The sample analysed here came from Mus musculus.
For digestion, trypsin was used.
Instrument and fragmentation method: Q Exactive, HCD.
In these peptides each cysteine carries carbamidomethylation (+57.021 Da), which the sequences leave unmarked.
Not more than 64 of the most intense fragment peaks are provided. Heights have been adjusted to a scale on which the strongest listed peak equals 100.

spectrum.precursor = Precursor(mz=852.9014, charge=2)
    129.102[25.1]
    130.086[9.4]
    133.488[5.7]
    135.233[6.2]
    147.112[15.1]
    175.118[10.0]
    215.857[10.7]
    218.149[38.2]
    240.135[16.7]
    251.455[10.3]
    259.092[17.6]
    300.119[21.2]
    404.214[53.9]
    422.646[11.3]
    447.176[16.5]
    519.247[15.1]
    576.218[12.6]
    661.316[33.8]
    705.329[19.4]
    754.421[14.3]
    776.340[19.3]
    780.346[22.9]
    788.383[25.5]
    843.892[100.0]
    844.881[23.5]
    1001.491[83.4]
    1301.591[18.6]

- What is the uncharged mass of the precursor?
  1703.788 Da [(m/z − 1.00728) × 2].

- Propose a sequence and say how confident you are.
  ESTEEKPKDAADGEAK
Est. probability: 0.99

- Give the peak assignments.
  147.112 y1 +K, 218.149 y2 +A, 404.214 y4 +GE, 519.247 y5 +D, 661.316 y7 +AA, 776.340 y8 +D, 1001.491 y10 +PK, 788.383 y15^2, 447.176 b4, 576.218 b5 +E, 1301.591 b12, 129.102 y1-18, 130.086 y1-17, 300.119 b3-18, 843.892 prec-18^2, 259.092 internal EE